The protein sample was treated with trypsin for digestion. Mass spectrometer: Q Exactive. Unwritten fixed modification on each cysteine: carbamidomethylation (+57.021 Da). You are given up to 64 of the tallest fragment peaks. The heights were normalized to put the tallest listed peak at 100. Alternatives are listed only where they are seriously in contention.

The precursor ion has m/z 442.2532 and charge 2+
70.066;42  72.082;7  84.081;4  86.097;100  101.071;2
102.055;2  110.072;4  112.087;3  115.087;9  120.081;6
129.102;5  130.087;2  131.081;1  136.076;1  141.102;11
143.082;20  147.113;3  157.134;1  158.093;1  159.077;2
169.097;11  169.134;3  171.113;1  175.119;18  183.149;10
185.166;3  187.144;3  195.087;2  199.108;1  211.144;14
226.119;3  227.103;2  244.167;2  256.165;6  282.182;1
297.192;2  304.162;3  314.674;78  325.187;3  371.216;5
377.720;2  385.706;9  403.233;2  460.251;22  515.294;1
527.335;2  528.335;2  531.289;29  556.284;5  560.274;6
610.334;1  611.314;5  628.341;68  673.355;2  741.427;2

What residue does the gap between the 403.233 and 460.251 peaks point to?
The spacing of 57.018 matches glycine (G), whose residue mass is 57.021.

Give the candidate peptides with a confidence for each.
1) AALPAGVER (prob. 99%)

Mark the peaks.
{"imm L/I": 86.10, "y6²⁺": 314.67, "y6": 628.34, "imm P": 70.07, "y5": 531.29, "y4": 460.25, "b2": 143.08, "y1": 175.12, "int(LP)": 211.14, "int(PA-CO)": 141.10, "int(PA)": 169.10, "int(LP-CO)": 183.15, "a2": 115.09, "imm V": 72.08, "b3": 256.17, "y6-NH3": 611.31, "y7²⁺": 371.22, "y2": 304.16, "int(PAGV)": 325.19, "int(PAG)": 226.12, "imm R-NH3": 112.09, "y3": 403.23, "y7": 741.43, "imm E": 102.06, "y1-NH3": 158.09, "y6-H2O": 610.33, "int(ALP)": 282.18}

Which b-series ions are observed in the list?
b2 and b3.